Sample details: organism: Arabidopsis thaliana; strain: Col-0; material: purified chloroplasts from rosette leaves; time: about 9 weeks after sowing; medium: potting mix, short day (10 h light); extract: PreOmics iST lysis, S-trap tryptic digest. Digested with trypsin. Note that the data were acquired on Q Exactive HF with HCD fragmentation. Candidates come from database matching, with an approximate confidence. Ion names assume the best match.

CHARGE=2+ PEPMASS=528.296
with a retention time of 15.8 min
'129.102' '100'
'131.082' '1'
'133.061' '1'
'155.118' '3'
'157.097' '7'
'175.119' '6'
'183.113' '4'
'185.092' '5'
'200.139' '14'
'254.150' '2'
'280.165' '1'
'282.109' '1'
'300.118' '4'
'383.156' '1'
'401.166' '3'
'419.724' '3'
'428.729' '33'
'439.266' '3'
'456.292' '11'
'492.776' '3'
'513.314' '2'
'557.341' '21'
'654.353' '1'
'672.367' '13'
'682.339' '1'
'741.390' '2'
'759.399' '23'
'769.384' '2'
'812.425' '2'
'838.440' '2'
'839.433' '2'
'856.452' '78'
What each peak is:
157.097 int PS-CO
175.119 y1
183.113 b2-NH3
185.092 int PS
200.139 b2
280.165 b3-NH3
282.109 int PSD-H2O
300.118 int PSD
401.166 int PSDT
419.724 y8-H2O++
428.729 y8++
439.266 y4-NH3
456.292 y4
492.776 y9++
557.341 y5
654.353 y6-H2O
672.367 y6
741.390 y7-H2O
759.399 y7
838.440 y8-H2O
839.433 y8-NH3
856.452 y8
Top hit: AKPSDTPALR 99%
Elemental formula: C45H78N14O15; Theoretical neutral mass: 1054.5771 Da; Backbone bonds with an ion: 7 of 9; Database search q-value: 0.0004; Precursor neutral mass: 1054.577 Da; Stretches of unproven order: P7-L9